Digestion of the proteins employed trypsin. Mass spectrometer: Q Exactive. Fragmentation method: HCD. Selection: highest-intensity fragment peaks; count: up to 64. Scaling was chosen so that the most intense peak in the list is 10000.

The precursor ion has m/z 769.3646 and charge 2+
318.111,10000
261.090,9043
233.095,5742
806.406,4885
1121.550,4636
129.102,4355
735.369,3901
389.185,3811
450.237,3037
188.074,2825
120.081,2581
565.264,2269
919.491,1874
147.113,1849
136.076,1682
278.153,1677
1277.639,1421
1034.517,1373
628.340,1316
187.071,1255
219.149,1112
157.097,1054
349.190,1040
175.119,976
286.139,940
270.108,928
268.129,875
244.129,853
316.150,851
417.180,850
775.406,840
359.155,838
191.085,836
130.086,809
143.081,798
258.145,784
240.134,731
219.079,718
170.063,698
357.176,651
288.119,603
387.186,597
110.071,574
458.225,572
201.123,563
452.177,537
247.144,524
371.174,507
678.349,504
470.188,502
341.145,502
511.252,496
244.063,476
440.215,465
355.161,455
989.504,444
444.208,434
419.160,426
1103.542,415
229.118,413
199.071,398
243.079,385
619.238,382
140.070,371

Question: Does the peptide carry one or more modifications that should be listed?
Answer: The answer is no.

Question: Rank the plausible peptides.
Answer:
* MEGVSDIAGIDTAMK, probability 99%

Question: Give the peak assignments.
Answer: y_1-H2O = 129.10, y_1-NH3 = 130.09, y_1 = 147.11, int. GV = 157.10, int. EG = 187.07, int. DI-CO = 201.12, int. DI = 229.12, a_2 = 233.10, b_2-H2O = 243.08, int. GVS = 244.13, b_2 = 261.09, int. EGV-H2O = 268.13, int. DTA-H2O = 270.11, y_2 = 278.15, int. EGV = 286.14, int. DTA = 288.12, int. SDI = 316.15, b_3 = 318.11, y_3 = 349.19, int. DIAG = 357.18, int. GVSD = 359.16, int. SDIA = 387.19, a_4 = 389.19, b_4 = 417.18, int. DTAM = 419.16, y_4 = 450.24, y_5 = 565.26, b_6 = 619.24, y_6 = 678.35, y_7 = 735.37, y_8 = 806.41, y_9 = 919.49, y_10 = 1034.52, y_11-H2O = 1103.54, y_11 = 1121.55, y_13 = 1277.64

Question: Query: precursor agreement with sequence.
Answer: The calculated m/z equals 769.3655; accordingly, the error equals -1.1 ppm.

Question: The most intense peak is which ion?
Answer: The signal at m/z 318.111 corresponds to b_3, namely the first 3 residues (MEG), charge 1+.

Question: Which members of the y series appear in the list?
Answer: y1, y2, y3, y4, y5, y6, y7, y8, y9, y10, y11 and y13.

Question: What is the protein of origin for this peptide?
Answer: 3-hydroxybutyryl-CoA dehydrogenase (GKD95_01670, A0A2A7AJP2, Faecalibacterium prausnitzii), residues 201 to 215 (shared; other genes: 10).